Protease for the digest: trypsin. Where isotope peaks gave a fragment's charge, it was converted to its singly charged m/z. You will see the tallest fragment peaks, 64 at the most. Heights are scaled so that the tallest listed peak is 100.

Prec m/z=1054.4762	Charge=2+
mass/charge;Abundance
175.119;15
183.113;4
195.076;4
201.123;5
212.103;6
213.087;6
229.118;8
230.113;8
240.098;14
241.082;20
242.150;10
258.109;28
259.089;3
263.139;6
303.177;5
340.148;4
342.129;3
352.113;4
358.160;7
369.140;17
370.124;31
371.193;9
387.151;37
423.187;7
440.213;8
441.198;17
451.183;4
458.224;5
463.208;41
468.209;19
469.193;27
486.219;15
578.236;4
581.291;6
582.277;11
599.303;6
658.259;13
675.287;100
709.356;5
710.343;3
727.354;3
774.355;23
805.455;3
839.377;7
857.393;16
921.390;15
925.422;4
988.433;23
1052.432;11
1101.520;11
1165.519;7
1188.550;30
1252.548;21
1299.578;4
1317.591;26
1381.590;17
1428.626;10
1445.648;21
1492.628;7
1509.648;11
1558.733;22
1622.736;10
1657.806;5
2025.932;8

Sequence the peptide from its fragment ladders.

Neutral precursor mass: 2106.938 Da, from m/z 1054.4762 at charge 2+.

y ions, from the C-terminus, starting at water plus a proton (19.018):
y1 175.119: +156.101 = R
y2 303.177: +128.058 = Q
y3 463.208: +160.031 = C(+57.02)
y4 578.236: +115.028 = D
y5 675.287: +97.051 = P
y6 774.355: +99.068 = V
y7 921.390: +147.035 = M(+15.99)
y8 1052.432: +131.042 = M
y9 1165.519: +113.087 = L/I
y10 1252.548: +87.029 = S
y11 1381.590: +129.042 = E
y12 1509.648: +128.058 = Q
y13 1622.736: +113.088 = L/I
From: last y ion; to: whole peptide (MH+); difference: 485.21 = a stretch of undetermined residues

b series read N-terminus first; origin at a proton (1.007):
b2 258.109: +257.102 = tentatively A + W, or C(+57.02) + P, or E + Q, order unknown
b3 387.151: +129.042 = E
b4 486.219: +99.068 = V
b5 599.303: +113.084 = L/I

From these steps alone: (257.102 Da)EVLQESLMM[+15.9949]VPDC[+57.0215]QR. Read L as L or I.

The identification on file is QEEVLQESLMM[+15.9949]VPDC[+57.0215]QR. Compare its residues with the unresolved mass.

- QE: calculated 257.101, observed 257.102
The peptide's calculated mass is 2106.938 Da.

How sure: 0.95
Ions assigned: y1 (175.119); SL-H2O internal (183.113); SL internal (201.123); PD internal (213.087); EV internal (229.118); a2 (230.113); b2-H2O (240.098); b2-NH3 (241.082); LQ internal (242.150); b2 (258.109); EE internal (259.089); y2 (303.177); EEV-H2O internal (340.148); EEV internal (358.160); b3-H2O (369.140); b3-NH3 (370.124); LQE internal (371.193); b3 (387.151); a4 (458.224); y3 (463.208); b4-H2O (468.209); b4-NH3 (469.193); b4 (486.219); y4 (578.236); b5-H2O (581.291); b5-NH3 (582.277); b5 (599.303); y5-NH3 (658.259); y5 (675.287); b6-H2O (709.356); y6 (774.355); b7-NH3 (839.377); y7-CH4SO (857.393); y7 (921.390); b8-H2O (925.422); y8-CH4SO (988.433); y8 (1052.432); y9-CH4SO (1101.520); y9 (1165.519); y10-CH4SO (1188.550); y10 (1252.548); y11-CH4SO (1317.591); y11 (1381.590); y12-CH4SO (1445.648); y12-NH3 (1492.628); y12 (1509.648); y13-CH4SO (1558.733); y13 (1622.736); y14-CH4SO (1657.806)